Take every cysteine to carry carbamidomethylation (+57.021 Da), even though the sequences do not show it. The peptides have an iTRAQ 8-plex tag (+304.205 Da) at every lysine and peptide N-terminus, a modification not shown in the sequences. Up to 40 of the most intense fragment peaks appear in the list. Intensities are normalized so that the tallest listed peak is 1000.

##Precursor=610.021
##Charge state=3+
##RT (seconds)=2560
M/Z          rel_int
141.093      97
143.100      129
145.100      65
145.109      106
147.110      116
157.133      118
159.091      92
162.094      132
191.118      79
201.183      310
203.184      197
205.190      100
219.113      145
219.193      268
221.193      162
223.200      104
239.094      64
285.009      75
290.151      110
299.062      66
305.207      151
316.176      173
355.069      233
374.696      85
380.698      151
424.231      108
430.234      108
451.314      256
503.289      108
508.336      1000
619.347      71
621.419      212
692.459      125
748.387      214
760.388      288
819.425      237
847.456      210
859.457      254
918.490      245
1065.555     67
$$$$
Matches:
- WGAEVFAALGKA: 90%
Modified residues: only the fixed ones
Theoretical neutral mass: 1827.0504 Da
Share of listed intensity explained: 11%
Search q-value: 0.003
Taxon: Microcystis aeruginosa
Residues whose order the peaks leave open: W1-A3, F6-A7, L9-A12
Marked peaks:
- 748.387: b4
- 847.456: b5
- 692.459: y4
- 159.091: immonium W
- 619.347: b3
- 1065.555: b7

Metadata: Derived from Microcystis aeruginosa. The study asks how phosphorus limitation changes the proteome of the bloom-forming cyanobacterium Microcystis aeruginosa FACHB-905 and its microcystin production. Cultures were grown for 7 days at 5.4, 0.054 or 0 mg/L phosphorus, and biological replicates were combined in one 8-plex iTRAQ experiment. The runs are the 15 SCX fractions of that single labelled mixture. Recorded for this sample: strain: FACHB-905; material: cells; medium: BG-11 with varied phosphorus; time: 7 days; mixed conditions: phosphorus 5.4 mg/L (2 replicates), 0.054 mg/L (3 replicates), 0 mg/L (3 replicates); fraction: SCX fraction 6. Protease: trypsin. Fragmentation by HCD; spectra measured on Q Exactive HF.